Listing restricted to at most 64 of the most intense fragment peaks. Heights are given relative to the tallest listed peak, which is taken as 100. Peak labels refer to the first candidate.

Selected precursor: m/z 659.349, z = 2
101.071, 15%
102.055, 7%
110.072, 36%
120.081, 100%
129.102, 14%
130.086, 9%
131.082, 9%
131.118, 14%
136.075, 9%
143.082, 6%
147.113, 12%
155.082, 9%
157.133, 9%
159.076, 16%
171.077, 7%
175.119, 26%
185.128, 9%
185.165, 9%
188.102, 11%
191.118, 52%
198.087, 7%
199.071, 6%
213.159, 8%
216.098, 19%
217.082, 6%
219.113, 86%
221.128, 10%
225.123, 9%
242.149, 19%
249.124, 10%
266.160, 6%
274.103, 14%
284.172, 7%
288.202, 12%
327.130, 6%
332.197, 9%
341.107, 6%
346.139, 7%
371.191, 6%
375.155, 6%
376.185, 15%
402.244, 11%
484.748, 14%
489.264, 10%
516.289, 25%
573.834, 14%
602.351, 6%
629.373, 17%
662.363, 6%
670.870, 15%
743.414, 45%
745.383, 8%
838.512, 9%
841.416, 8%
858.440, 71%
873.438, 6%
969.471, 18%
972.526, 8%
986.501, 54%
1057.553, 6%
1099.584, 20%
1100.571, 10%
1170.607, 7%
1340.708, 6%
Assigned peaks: [(101.071, "imm. Q"), (120.081, "imm. F"), (157.133, "int(AL-CO)"), (175.119, "y1"), (185.128, "int(AL)"), (191.118, "a2"), (219.113, "b2"), (242.149, "int(LQ)"), (288.202, "y2"), (332.197, "b3"), (402.244, "y3"), (484.748, "y8-H2O++"), (516.289, "y4"), (629.373, "y5"), (743.414, "y6"), (841.416, "y7-NH3"), (858.440, "y7"), (969.471, "y8-NH3"), (986.501, "y8"), (1099.584, "y9")]
Proposed peptides:
1) FALQDNLNNLR (confident, 99%)
Theoretical neutral mass: 1316.6837 Da
Intensity explained: 59%
Measured neutral mass: 1316.683 Da
Order taken from the database: F1-A2

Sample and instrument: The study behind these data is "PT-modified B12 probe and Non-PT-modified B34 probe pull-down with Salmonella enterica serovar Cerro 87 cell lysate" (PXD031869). The biological material was derived from Salmonella enterica subsp. enterica serovar Cerro. Experimental condition: strain: Cerro 87; material: cell lysate pull-down; medium: LB; treatment: PT-modified DNA probe B12 pull-down. Protein cleavage by trypsin. Measurements were performed with Q Exactive as the instrument.